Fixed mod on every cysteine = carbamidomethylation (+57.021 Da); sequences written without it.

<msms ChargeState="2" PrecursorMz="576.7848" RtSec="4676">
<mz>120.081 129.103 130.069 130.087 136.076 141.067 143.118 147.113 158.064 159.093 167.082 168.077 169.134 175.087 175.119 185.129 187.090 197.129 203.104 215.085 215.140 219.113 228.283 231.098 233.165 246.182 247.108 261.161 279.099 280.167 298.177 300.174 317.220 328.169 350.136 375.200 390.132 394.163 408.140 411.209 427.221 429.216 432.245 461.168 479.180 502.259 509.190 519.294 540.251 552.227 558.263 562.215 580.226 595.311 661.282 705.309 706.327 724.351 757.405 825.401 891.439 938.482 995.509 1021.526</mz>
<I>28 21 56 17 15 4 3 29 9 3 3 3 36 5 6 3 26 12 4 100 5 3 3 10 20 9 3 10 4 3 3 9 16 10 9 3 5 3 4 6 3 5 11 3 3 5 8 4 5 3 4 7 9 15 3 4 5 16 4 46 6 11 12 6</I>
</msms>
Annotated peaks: y1-H2O 129.103, a1 130.069, y1-NH3 130.087, Imm-Y 136.076, y1 147.113, b1 158.064, a2 187.090, internal-LT-H2O 197.129, internal-TE-CO 203.104, b2 215.085, internal-LT 215.140, internal-TE 231.098, y2 246.182, internal-YD 279.099, a3 300.174, y3 317.220, b3 328.169, internal-YDA 350.136, internal-EYD-H2O 390.132, internal-TEY 394.163, internal-EYD 408.140, b4-H2O 411.209, b4 429.216, y4 432.245, internal-EYDA 479.180, internal-TEYD 509.190, b5-H2O 540.251, b5 558.263, y5 595.311, y6 724.351, y7 825.401, y8 938.482, y9 995.509
ID: (+26)-MGLTEYDAVK (high)
Monoisotopic mass: 1151.5533 Da
Precursor mass error: +1.5 ppm
Matched intensity: 72%
Bond coverage: 9 of 9

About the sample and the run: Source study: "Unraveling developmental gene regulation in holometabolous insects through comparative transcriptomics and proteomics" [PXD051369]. Species of origin: Bombyx mori. Conditions of this sample: material: whole animal; time: pupa, day 3 post-pupation; stage: pupa. Digestion enzyme: trypsin. Note that the data were acquired on Orbitrap Exploris 480 with HCD fragmentation.